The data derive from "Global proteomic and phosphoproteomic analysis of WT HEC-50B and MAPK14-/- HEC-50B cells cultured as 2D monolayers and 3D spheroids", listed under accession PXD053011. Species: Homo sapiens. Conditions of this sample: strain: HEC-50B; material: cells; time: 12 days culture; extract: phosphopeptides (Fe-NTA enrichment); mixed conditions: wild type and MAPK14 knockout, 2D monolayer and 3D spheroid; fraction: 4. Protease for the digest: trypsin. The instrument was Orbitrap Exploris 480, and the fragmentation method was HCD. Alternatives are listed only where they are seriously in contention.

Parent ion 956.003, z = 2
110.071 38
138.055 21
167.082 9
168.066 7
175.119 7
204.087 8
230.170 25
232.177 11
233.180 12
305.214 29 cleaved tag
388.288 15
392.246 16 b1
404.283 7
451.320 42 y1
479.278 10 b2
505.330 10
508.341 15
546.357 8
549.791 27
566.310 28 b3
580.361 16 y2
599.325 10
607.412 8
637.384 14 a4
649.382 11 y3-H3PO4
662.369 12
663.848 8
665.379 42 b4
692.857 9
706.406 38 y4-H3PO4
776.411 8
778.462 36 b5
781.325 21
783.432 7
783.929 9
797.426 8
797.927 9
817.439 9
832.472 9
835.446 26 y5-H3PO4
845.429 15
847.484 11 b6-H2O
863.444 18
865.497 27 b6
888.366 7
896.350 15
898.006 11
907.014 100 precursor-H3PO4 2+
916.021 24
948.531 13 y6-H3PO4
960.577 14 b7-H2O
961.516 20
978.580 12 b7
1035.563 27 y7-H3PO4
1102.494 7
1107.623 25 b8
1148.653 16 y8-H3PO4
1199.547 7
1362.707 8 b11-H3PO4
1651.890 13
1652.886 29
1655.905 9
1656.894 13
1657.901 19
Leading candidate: (+304.21)-SSSVLSLEGS(+79.97)EK(+304.21) (secure, 99%)
Formula: C66[13C]14H138N15[15N]4O31P
Calculated monoisotopic mass: 1909.9895 Da
Share of listed intensity explained: 50%
Bond coverage: 10 of 11
Protein match: Pleckstrin homology domain-containing family G member 3 (PLEKHG3, A1L390)
Protein positions: 638-649
Protein's organism: Homo sapiens
Precursor neutral mass: 1909.991 Da